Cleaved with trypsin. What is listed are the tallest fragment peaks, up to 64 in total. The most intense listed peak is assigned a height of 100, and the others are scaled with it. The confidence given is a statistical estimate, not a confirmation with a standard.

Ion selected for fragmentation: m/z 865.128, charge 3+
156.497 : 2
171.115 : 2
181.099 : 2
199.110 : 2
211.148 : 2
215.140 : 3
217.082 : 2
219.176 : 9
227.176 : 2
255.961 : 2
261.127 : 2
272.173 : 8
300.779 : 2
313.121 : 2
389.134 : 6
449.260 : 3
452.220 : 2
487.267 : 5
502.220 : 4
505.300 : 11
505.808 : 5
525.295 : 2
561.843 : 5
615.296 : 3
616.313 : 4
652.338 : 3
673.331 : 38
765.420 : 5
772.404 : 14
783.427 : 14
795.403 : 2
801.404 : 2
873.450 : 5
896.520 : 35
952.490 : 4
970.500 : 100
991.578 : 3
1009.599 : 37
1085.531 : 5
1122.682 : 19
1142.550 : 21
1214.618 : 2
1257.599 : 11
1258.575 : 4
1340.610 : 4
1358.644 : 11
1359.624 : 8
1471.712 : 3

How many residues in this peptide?
Its length is 25 residues.

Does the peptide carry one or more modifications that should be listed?
The answer is no.

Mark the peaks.
ion	m/z
y2 +PR	272.17
y4 +TN	487.27
y5 +E	616.31
y6 +G	673.33
y7 +V	772.40
y8 +T	873.45
y9 +P	970.50
y10 +D	1085.53
y11 +G	1142.55
y13 +TD	1358.64
y14 +L	1471.71
b2 +LP	211.15
b8	783.43
b9 +I	896.52
b10 +I	1009.60
b11 +L	1122.68
y9-H2O	952.49
y13-H2O	1340.61
b7-H2O	652.34
b8-H2O	765.42
b10-H2O	991.58
int PT-CO	171.12
int PT-H2O	181.10
int PT	199.11
int LT	215.14
int TD	217.08
int LI	227.18
int TDGD	389.13

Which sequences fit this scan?
LPEGSVSLIILLTDGDPTVGETNPR
Probability correct: 0.99

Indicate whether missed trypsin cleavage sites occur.
Zero missed sites.